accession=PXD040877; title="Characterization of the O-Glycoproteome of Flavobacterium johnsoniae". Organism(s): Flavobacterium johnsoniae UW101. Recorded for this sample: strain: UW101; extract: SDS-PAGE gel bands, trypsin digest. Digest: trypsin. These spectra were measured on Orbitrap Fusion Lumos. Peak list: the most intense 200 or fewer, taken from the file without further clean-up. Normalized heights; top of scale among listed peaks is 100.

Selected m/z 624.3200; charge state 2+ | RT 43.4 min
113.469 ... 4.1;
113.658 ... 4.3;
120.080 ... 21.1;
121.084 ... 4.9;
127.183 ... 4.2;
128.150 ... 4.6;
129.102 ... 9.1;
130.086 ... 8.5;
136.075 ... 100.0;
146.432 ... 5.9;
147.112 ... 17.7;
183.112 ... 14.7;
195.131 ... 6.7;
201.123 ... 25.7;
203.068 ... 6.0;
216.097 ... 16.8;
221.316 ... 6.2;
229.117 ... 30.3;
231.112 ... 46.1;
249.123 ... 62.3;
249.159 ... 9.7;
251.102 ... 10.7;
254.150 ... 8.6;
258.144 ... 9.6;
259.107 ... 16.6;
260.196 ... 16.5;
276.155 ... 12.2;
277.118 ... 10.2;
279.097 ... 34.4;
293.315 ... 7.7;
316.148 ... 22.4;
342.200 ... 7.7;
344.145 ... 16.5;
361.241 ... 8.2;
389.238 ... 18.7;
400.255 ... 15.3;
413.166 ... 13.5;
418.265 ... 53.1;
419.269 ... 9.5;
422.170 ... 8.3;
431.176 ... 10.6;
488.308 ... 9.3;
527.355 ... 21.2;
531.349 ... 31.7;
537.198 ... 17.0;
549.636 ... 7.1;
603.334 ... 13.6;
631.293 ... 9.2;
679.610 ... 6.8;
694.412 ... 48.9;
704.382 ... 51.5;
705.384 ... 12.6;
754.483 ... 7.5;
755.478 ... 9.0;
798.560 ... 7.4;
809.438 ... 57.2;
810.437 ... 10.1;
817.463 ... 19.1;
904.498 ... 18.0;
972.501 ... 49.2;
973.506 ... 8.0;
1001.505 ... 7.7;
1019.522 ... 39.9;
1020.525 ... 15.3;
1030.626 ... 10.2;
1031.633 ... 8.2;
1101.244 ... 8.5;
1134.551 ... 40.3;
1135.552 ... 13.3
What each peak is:
- 147.112: y1
- 276.155: y2
- 389.238: y3
- 488.308: y4
- 603.334: y5
- 704.382: y6
- 817.463: y7
- 904.498: y8
- 1019.522: y9
- 1134.551: y10
- 229.117: b2
- 344.145: b3
- 431.176: b4
- 129.102: y1-H2O
- 130.086: y1-NH3
- 258.144: y2-H2O
- 1001.505: y9-H2O
- 413.166: b4-H2O
- 201.123: a2
- 316.148: a3
- 342.200: int(VIE)
- 705.384: y6 M+1
- 1020.525: y9 M+1
- 1135.552: y10 M+1
Best hit: LDDSITDVIEK [near certain, 99%]
Mods: none | Elemental formula: C53H90N12O22 | Bond coverage: 10 of 10 | Protein: ATP synthase subunit alpha (atpA, A5FL34) | Position in protein: 505-515 | Species: Flavobacterium johnsoniae | Measured neutral mass: 1246.625 Da | Order not fixed by the main ion series: none
Looks chimeric with: EFYDYIGTLK [z=2] - y2 260.196, b2 277.118, y3 361.241, y4 418.265, y5 531.349, y6 694.412, y7 809.438, y8 972.501